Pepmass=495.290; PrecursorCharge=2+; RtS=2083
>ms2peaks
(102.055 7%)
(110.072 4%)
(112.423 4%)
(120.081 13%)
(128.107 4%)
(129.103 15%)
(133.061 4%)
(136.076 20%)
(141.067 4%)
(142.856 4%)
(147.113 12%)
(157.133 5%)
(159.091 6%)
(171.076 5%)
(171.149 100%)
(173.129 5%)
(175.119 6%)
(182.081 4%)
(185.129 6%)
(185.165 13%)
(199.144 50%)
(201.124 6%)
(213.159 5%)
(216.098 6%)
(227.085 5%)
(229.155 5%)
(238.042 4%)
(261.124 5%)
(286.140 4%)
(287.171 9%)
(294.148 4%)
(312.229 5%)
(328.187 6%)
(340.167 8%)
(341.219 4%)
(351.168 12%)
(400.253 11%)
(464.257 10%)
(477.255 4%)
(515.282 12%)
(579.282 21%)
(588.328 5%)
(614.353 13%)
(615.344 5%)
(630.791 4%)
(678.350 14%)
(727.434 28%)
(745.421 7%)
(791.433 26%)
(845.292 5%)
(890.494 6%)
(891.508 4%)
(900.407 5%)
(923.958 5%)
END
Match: VVLVDLGM(+15.99)K
Estimated probability: 0.99
Other contenders: none
Modified residues: oxidation on M8
Elemental formula: C44H80N10O13S
Monoisotopic mass: 988.5627 Da
Explained intensity: 67%
Neutral mass: 988.565 Da
Interpreted peaks:
ion	m/z
y1	147.113
y2	294.148
y3	351.168
y4	464.257
y5	579.282
y6	678.350
y7	791.433
y8	890.494
b2	199.144
b3	312.229
y1-H2O	129.103
y3-CH4SO	287.171
y4-CH4SO	400.253
y5-CH4SO	515.282
y6-CH4SO	614.353
y7-CH4SO	727.434
a2	171.149
int. VL-CO	185.165
int. VL	213.159
int. DLG	286.140
int. LVD	328.187

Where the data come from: Protease used: trypsin. Run on Q Exactive HF, fragmented with HCD.